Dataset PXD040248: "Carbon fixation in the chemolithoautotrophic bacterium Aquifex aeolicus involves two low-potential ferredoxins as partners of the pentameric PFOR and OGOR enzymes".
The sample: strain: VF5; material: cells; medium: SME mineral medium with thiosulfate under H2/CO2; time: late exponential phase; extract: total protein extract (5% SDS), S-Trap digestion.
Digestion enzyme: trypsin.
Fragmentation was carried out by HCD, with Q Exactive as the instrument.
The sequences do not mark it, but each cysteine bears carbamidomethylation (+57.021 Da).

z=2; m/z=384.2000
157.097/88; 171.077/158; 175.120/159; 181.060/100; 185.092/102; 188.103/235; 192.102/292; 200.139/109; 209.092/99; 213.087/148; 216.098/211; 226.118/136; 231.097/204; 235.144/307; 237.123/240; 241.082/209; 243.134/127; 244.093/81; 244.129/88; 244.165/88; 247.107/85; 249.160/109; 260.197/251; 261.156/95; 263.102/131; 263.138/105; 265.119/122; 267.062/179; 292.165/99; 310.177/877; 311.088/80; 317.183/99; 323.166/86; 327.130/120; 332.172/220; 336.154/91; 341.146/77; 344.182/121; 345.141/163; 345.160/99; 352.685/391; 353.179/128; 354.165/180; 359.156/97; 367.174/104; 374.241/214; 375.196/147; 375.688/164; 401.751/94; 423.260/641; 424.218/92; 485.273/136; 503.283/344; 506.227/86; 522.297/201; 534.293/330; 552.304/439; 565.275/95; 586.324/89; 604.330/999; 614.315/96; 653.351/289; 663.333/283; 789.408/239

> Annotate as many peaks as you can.
244.165 y2, 503.283 y5, 604.330 y6, 265.119 b2, 336.154 b3, 485.273 y5-18, 586.324 y6-18, 247.107 b2-18, 506.227 b5-18, 237.123 a2, 375.196 precursor-18(2+), 375.688 precursor-17(2+)

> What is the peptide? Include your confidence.
YTATSPK
Chance of being right: 90%